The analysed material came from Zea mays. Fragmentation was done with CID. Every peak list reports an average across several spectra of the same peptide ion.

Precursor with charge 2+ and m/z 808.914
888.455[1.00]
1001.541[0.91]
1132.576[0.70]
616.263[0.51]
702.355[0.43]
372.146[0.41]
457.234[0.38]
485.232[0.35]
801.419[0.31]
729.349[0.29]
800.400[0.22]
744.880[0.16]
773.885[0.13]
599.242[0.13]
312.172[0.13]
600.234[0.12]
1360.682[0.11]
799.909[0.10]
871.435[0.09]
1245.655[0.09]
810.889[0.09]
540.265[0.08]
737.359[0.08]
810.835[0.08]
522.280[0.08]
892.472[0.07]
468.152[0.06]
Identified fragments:
y2 312.172
b4 372.146
a5 457.234
b5 485.232
y4-NH3 522.280
b6-NH3 599.242
b6 616.263
y5 702.355
b7 729.349
y12++ 744.880
p-H2O++ 799.909
p-NH3++ 800.400
y6 801.419
y7-NH3 871.435
y7 888.455
y8 1001.541
y9 1132.576
y10 1245.655
y11 1360.682
Proposed peptides:
1. AGQDIMISVYNIHR	0.99
Modified residues: none
Molecular formula: C70H113N21O21S
Monoisotopic mass: 1615.8141 Da
Backbone bonds with an ion: 9 of 13